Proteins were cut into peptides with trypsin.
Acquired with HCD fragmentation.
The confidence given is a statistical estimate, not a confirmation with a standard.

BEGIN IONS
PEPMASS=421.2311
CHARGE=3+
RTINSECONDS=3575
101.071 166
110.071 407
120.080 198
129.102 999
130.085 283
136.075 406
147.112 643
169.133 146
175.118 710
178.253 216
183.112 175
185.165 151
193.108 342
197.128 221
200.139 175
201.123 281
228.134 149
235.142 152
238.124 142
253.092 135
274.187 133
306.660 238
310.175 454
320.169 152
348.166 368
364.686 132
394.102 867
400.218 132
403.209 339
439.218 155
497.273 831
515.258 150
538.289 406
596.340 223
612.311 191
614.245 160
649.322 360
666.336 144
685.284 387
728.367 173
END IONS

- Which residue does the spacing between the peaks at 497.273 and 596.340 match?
  The observed gap, 99.067, agrees with the residue mass of valine (V), 99.068.

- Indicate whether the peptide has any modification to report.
  No modification to report.

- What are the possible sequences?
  {"DGKPVVQVEYK": "99%"}

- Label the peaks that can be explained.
  y1 = 147.11 | y2 = 310.18 | y3 = 439.22 | y4 = 538.29 | y5 = 666.34 | b5 = 497.27 | b6 = 596.34 | y1-H2O = 129.10 | y1-NH3 = 130.09 | y5-NH3 = 649.32 | immonium Q = 101.07 | immonium Y = 136.08

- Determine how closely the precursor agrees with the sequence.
  The calculated m/z is 421.2311, so the error is +0.1 ppm.